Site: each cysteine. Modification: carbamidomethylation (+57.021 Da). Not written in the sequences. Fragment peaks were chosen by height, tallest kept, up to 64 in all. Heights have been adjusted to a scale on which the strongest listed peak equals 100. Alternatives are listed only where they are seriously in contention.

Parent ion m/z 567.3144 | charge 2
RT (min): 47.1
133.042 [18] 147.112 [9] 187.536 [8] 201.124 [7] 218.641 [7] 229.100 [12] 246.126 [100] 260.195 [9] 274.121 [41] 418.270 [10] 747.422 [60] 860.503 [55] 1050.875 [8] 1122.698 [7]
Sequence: CLISLESALK - very high
Mods: only the fixed ones
Theoretical neutral mass: 1132.6162 Da
Precursor mass error: -1.7 ppm
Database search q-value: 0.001
Protein's organism: Caenorhabditis elegans
Stretches of unproven order: C1-L2, S4-A8
Labelled peaks: 246.126 a_2 | 747.422 y_7 | 860.503 y_8 | 274.121 b_2 | 133.042 a_1 | 147.112 y_1 | 260.195 y_2 | 201.124 internal IS

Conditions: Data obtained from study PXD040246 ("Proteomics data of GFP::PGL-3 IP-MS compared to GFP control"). The sample derives from Caenorhabditis elegans. The sample: material: embryos; treatment: heat stress (26 °C); extract: GFP-Trap immunoprecipitation. Digestion protease: trypsin. Run on Orbitrap Exploris 480, fragmented with HCD.